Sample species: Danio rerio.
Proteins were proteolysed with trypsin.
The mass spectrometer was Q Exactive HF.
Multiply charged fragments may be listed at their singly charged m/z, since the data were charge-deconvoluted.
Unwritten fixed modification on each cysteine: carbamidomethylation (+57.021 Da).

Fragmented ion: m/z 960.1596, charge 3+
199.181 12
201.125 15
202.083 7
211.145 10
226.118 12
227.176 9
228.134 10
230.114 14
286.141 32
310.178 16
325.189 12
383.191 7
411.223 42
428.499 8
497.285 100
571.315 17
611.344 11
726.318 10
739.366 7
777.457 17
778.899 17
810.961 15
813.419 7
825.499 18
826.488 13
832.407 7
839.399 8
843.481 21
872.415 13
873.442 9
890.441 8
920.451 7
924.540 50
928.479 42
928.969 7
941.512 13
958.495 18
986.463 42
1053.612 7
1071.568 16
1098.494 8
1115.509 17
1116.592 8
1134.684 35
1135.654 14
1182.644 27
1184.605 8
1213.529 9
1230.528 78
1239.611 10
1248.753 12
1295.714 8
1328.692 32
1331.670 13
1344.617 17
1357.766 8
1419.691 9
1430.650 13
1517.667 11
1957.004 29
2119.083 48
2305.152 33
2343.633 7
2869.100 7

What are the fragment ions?
y2 = 310.178 | y3 = 411.223 | y5 = 611.344 | y7 = 872.415 | y8 = 986.463 | y9 = 1115.509 | y10 = 1230.528 | y12 = 1430.650 | y13 = 1517.667 | b3 = 230.114 | b8 = 777.457 | b9 = 924.540 | b11 = 1134.684 | y9-NH3 = 1098.494 | y16-H2O²⁺ = 920.451 | b4-H2O = 325.189

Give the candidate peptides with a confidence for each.
AASLALLHFPILNSSLDENCTSITYK
Match confidence: high

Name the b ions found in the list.
b3, b8, b9 and b11.

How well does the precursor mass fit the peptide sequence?
The calculated m/z is 960.1600, so the error is -0.4 ppm.

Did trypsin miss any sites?
No.

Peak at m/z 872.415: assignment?
That's y7 at m/z 872.415, in other words the last 7 residues (CTSITYK), charge 1+.